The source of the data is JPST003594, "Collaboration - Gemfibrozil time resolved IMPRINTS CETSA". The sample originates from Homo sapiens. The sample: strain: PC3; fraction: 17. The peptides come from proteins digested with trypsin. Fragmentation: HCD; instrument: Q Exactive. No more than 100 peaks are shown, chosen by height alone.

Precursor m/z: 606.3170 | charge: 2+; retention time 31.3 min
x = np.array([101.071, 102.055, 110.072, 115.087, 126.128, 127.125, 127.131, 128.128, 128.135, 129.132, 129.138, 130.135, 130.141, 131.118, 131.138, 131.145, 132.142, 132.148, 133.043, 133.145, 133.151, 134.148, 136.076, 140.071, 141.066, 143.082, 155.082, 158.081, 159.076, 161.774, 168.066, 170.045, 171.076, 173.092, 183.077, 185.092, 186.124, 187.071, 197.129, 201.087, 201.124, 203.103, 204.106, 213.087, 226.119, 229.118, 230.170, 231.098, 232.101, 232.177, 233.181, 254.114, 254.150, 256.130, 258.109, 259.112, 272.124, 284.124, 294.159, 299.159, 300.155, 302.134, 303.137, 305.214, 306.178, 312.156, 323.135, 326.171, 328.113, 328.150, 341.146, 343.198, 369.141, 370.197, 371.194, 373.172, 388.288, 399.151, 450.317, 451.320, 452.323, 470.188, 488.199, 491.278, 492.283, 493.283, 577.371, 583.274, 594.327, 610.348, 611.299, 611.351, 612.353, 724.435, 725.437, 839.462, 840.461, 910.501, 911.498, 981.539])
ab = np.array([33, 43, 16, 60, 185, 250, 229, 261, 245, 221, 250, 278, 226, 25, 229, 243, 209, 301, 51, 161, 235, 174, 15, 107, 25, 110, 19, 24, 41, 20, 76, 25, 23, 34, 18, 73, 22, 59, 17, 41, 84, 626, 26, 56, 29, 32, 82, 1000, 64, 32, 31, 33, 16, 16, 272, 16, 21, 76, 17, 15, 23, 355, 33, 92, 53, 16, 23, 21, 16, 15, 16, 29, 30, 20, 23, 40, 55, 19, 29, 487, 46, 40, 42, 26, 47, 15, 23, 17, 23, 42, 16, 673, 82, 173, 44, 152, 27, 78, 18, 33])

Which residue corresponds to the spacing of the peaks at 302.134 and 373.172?
The step is 71.038; alanine (A) has residue mass 71.037 and matches it.

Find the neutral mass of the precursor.
1210.619 Da, found by subtracting 1.00728 from the m/z and multiplying the difference by 2.

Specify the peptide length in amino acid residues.
Its length is 8 residues.

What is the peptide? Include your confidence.
TEAADLC[Carbamidomethyl]K[TMTpro] (0.99)

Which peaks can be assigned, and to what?
imm. E 102.055
int AA-28 115.087
reporter 126.128
reporter 127.125
reporter 127.131
reporter 128.128
reporter 128.135
reporter 129.132
reporter 129.138
reporter 130.135
reporter 130.141
reporter 131.138
reporter 131.145
reporter 132.142
reporter 132.148
imm. C(cam) 133.043
reporter 133.145
reporter 133.151
reporter 134.148
int AA 143.082
int AD-28 159.076
int EA-28 173.092
int EA-18 183.077
int AD 187.071
int EA 201.087
int DL-28 201.124
a2 203.103
a2 13C 204.106
b2-18 213.087
int DL 229.118
b2 231.098
b2 13C 232.101
int EAA-18 254.114
int AAD 258.109
int AAD 13C 259.112
int EAA 272.124
b3-18 284.124
int ADL 300.155
b3 302.134
b3 13C 303.137
intact tag 305.214
int AADL 371.194
b4 373.172
y1 451.320
y1 13C 452.323
b5-18 470.188
b5 488.199
b6-18 583.274
y2-17 594.327
y2 611.351
y2 13C 612.353
y3 724.435
y3 13C 725.437
y4 839.462
y4 13C 840.461
y5 910.501
y5 13C 911.498
y6 981.539

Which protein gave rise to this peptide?
CD44 antigen (CD44, P16070), residues 47 to 54.